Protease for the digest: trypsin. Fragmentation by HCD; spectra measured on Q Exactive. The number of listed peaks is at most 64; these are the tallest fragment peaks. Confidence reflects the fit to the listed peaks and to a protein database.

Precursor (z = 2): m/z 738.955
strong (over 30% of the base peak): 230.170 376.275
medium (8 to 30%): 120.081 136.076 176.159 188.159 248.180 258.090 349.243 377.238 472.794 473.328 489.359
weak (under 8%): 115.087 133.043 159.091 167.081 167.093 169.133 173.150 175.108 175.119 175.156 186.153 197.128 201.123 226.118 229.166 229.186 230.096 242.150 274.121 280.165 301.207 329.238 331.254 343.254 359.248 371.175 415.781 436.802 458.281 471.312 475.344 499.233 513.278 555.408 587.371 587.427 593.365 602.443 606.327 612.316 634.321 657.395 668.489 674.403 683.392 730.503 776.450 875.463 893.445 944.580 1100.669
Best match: [+229.1629]-FPC[+57.0215]IQIIK[+229.1629]
Match confidence: near certain
Modified residues: a TMT 6/10/11-plex tag on the N-terminus, carbamidomethylation on C3 and a TMT 6/10/11-plex tag on K8
Theoretical neutral mass: 1475.8940 Da
Backbone bonds with an ion: 6 of 7
Measured neutral mass: 1475.895 Da
Labelled peaks: 120.081 [immonium F]; 133.043 [immonium C(cam)]; 230.170 [intact tag]; 349.243 [a(1)]; 359.248 [y(1)-NH3]; 371.175 [internal-PC[+57.0215]I]; 376.275 [y(1)]; 377.238 [b(1)]; 489.359 [y(2)]; 499.233 [internal-PC[+57.0215]IQ]; 602.443 [y(3)]; 606.327 [a(3)]; 612.316 [internal-PC[+57.0215]IQI]; 634.321 [b(3)]; 730.503 [y(4)]; 875.463 [b(5)]; 1100.669 [y(7)]